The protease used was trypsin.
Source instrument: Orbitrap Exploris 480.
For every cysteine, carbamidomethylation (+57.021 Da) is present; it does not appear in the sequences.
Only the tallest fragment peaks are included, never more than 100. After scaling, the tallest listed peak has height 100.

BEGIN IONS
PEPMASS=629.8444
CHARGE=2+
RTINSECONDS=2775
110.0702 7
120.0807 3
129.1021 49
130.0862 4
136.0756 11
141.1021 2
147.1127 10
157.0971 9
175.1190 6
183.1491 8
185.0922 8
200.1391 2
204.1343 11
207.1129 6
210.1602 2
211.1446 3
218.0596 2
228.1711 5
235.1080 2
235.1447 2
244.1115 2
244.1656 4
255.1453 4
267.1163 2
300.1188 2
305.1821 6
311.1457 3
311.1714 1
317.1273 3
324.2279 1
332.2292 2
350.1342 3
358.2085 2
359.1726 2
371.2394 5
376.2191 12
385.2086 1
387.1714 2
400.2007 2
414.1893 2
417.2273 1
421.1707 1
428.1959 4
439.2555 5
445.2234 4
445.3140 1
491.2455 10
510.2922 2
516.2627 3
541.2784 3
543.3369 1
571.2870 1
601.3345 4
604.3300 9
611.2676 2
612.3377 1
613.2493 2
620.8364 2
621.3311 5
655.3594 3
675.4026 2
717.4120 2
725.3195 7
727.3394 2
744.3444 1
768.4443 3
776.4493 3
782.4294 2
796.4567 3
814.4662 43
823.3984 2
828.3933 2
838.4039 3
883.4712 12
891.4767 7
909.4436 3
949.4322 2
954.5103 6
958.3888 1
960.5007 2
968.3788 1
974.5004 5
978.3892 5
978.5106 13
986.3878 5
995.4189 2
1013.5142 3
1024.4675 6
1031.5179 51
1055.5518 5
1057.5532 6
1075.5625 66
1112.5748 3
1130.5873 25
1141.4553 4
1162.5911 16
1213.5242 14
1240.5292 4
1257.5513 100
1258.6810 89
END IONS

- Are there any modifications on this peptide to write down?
  No, nothing to report.

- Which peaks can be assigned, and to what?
  129.1021 y1-H2O+, 130.0862 y1-NH3+, 147.1127 y1+, 204.1343 y2+, 210.1602 b2-H2O+, 211.1446 b2-NH3+, 228.1711 b2+, 305.1821 y3+, 317.1273 VGC internal, 324.2279 PII internal, 358.2085 y4-H2O+, 376.2191 y4+, 417.2273 a4+, 428.1959 b4-NH3+, 439.2555 PIID internal, 445.2234 b4+, 491.2455 y5+, 510.2922 PIIDA internal, 516.2627 y10++, 604.3300 y6+, 620.8364 p-H2O++, 621.3311 p-NH3++, 655.3594 b6+, 717.4120 y7+, 768.4443 b7+, 796.4567 y8-H2O+, 814.4662 y8+, 883.4712 b8+, 954.5103 b9+, 974.5004 y9+, 1013.5142 y10-H2O+, 1031.5179 y10+, 1055.5518 b10+, 1112.5748 b11+, 1130.5873 y11+, 1258.6810 p+

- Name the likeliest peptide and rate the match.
  KVGCPIIDATGK [confident, 99%]

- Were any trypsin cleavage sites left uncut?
  Uncut after K1; total 1.

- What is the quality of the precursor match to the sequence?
  Computed m/z 629.8448, giving -0.7 ppm error.

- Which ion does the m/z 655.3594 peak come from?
  The peak at m/z 655.3594 comes from b6+, that is, the first 6 residues (KVGCPI), charge 1+.

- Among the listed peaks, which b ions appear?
  b2, b4, b6, b7, b8, b9, b10 and b11.